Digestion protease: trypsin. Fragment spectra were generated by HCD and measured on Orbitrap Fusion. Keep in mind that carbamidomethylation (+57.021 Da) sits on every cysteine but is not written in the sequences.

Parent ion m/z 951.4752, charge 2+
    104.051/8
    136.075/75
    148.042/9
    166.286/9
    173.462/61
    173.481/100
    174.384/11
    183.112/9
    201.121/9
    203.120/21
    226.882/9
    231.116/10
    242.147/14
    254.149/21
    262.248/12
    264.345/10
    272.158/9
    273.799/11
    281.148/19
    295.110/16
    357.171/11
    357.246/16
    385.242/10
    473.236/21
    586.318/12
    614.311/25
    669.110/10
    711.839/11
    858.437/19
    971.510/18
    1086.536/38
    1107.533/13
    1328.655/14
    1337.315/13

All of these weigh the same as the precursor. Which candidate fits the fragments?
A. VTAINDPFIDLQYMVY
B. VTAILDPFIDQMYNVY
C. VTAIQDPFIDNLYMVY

A. Totals of matched b and y ions: 8 for A, 4 for B and 4 for C.

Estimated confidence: secure
Fragment matches: 281.148 [y2] | 201.121 [b2] | 272.158 [b3] | 385.242 [b4] | 614.311 [b6] | 858.437 [b8] | 971.510 [b9] | 1086.536 [b10] | 183.112 [b2-18] | 254.149 [b3-18] | 357.246 [a4] | 586.318 [a6] | 357.171 [internal DLQ] | 473.236 [internal DPFI] | 104.051 [imm(M)] | 136.075 [imm(Y)]